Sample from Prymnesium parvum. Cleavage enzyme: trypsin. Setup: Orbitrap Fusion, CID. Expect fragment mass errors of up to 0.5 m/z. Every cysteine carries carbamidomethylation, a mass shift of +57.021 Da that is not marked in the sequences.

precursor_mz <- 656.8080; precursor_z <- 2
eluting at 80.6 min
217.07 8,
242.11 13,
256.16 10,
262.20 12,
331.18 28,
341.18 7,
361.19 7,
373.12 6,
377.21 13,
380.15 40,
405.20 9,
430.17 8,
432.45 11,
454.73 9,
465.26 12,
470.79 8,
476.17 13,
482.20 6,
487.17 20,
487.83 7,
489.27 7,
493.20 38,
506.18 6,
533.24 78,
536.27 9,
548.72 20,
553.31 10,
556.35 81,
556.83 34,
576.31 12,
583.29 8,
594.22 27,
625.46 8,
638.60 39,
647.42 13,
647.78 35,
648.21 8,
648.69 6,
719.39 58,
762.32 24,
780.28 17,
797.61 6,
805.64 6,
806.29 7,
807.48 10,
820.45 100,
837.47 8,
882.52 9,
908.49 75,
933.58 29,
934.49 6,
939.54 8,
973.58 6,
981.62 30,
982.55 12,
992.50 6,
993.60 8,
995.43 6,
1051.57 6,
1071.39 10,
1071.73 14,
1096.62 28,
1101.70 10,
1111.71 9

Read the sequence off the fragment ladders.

The neutral mass calculated from the precursor m/z 656.8080 and charge 2+ is 1311.601 Da.

y ladder, starting at 19.018 for water plus a proton, read from the C-terminus:
y2 262.20: +243.18 = a gap consistent with D + K/Q, or E + N, or G + W, or R + S
y3 361.19: +98.99 = V
y4 476.17: +114.98 = D
y5 533.24: +57.07 = G
y6 719.39: +186.15 = W
y7 820.45: +101.06 = T
y8 933.58: +113.13 = L/I
y9 1096.62: +163.04 = Y
End of the y ladder to MH+: 215.99 = a gap consistent with D + T, or E + S

Start at 1.007 (a proton) and follow the b series from the N-terminus:
b2 217.07: +216.06 = a gap consistent with D + T, or E + S
b3 380.15: +163.08 = Y
b4 493.20: +113.05 = L/I
b5 594.22: +101.02 = T
b6 780.28: +186.06 = W
b7 837.47: +57.19 = G
b9 1051.57: +214.10 = a gap consistent with D + V, or L/I + T
Gap from the last b ion to MH+ - H2O: 243.03 = a gap consistent with D + K/Q, or E + N, or G + W, or R + S

Result: <216.06>YLTWGDV<243.18>, incomplete where a mass is shown. Read L as L or I.

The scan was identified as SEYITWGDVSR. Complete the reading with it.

SE weighs 216.075, for the gap of 216.06.
SR weighs 243.133, for the gap of 243.18.
Whole peptide: calculated 1311.610 Da, measured 1311.601.

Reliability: very high, 99%
Peak assignments:
mz,ion
217.07,b(2)
262.20,y(2)
361.19,y(3)
380.15,b(3)
465.26,a(4)
476.17,y(4)
493.20,b(4)
533.24,y(5)
548.72,y(9)++
576.31,b(5)-H2O
594.22,b(5)
647.78,precursor-H2O++
719.39,y(6)
762.32,b(6)-H2O
780.28,b(6)
820.45,y(7)
837.47,b(7)
933.58,y(8)
1051.57,b(9)
1096.62,y(9)